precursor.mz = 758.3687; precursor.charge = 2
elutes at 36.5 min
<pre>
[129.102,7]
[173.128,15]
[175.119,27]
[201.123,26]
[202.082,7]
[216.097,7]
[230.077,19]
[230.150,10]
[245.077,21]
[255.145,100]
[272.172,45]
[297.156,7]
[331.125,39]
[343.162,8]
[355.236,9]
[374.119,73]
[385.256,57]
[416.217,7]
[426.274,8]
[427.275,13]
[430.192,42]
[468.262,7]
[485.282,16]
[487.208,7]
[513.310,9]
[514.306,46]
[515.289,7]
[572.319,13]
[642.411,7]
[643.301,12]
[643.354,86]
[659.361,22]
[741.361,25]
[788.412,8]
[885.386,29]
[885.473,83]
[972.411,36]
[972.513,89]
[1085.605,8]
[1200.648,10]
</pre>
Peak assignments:
y1 +R 175.119
y5 485.282
y6 +S 572.319
b2 +VT 201.123
y5-NH3 468.262
a2 173.128
Hits:
  VTN(deam)DISPESSPGVGR - 60%
  VTNDISPESSPGVGR isolated at M+1 - 30%
A deamidated peptide is hard to tell from a heavier isotope of the unmodified one.
Protein match: Pericentriolar material 1 protein (PCM1, Q15154); Location: 60-74; Protein's organism: Homo sapiens; Neutral mass: 1514.723 Da

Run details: The sample originates from Homo sapiens. The sample: clinical group: histologically normal; time: adult; material: adrenal gland; extract: SDS-PAGE gel protein fractionation; method: gel fractionation, LTQ Orbitrap Elite; fraction: 04. Proteins were proteolysed with trypsin. Precursor fragmentation: HCD.